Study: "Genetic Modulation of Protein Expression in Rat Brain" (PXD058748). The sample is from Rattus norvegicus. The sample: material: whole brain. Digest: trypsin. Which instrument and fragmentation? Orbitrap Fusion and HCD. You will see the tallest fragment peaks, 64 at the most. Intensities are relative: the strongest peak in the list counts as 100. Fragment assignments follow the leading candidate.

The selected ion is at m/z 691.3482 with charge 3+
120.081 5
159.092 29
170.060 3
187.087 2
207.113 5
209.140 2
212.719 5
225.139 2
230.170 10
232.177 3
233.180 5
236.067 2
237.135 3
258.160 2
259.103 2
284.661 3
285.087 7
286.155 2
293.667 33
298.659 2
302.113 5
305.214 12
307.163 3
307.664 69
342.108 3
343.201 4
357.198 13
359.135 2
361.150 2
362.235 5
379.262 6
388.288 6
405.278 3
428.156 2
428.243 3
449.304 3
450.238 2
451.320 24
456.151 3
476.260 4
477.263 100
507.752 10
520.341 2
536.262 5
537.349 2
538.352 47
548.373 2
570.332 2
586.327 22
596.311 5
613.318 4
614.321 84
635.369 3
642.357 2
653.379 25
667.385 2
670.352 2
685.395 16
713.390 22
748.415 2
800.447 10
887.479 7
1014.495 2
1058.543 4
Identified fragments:
y1 +K(+304.21) 451.32
y2 +S 538.35
y3 +D 653.38
y4 +F 800.45
y5 +S 887.48
y7 +GN 1058.54
b1 +(+304.21)-G 362.24
b2 +D 477.26
b3 +H 614.32
b3^2 307.66
b4 +V 713.39
b4^2 357.20
b5^2 +W 450.24
b6 +D 1014.50
b6^2 507.75
b7^2 +G 536.26
y2-H2O 520.34
y3-H2O 635.37
b3-H2O 596.31
b3-H2O^2 298.66
a3 586.33
a4 685.40
internal HV-CO 209.14
internal HV 237.14
internal VW-CO 258.16
internal GNS 259.10
internal VW 286.16
internal WD 302.11
internal WDG 359.14
F immonium 120.08
W immonium 159.09
tag ion 305.21
ID: (+304.21)-GDHVWDGNSFDSK(+304.21)
Certainty: 0.99
Modified residues: a TMTpro tag on the N-terminus and a TMTpro tag on K13
Calculated mass: 2071.0256 Da
Precursor mass error: -1.4 ppm
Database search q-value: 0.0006
Protein: Peptidylglycine alpha-amidating monooxygenase (Pam, P14925)
Location: 534-546
Measured neutral mass: 2071.023 Da
Order not shown by the fragments: none